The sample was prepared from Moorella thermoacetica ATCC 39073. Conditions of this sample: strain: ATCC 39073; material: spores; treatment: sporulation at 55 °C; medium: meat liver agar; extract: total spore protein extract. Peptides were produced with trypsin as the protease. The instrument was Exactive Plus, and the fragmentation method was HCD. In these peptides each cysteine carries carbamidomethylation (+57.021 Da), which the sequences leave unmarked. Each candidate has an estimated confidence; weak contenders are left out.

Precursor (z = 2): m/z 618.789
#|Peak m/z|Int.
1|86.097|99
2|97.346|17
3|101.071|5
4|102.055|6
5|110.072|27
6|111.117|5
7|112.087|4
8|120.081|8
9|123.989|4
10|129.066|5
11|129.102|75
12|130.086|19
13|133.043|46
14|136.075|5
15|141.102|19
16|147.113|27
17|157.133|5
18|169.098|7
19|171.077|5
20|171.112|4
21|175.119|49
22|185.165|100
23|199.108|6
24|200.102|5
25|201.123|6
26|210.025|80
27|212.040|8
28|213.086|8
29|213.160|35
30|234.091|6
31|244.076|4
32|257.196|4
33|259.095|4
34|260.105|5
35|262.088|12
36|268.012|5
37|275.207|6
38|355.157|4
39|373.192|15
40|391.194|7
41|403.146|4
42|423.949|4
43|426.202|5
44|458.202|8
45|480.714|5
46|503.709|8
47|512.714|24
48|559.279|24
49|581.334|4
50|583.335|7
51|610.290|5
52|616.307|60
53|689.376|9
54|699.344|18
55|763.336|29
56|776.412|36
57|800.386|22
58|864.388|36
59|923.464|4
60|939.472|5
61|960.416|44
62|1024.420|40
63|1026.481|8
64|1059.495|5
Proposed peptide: IVCTM[+15.9949]GPASER (0.99)
Mods: oxidation on M5 | Formula: C49H85N15O18S2 | Bond coverage: 7 of 10 | Precursor neutral mass: 1235.563 Da
Peak labels: 86.097 (Imm-L/I); 102.055 (Imm-E); 112.087 (Imm-R-NH3); 133.043 (Imm-C(cam)); 141.102 (PA-CO internal); 169.098 (PA internal); 175.119 (y1); 185.165 (a2); 213.160 (b2); 234.091 (CT-CO internal); 244.076 (CT-H2O internal); 260.105 (VC internal); 262.088 (CT internal); 373.192 (b3); 391.194 (y3); 480.714 (y9-CH4SO(2+)); 503.709 (y9-H2O(2+)); 512.714 (y9(2+)); 559.279 (y5); 616.307 (y6); 699.344 (y7-CH4SO); 763.336 (y7); 800.386 (y8-CH4SO); 864.388 (y8); 960.416 (y9-CH4SO); 1024.420 (y9); 1059.495 (y10-CH4SO)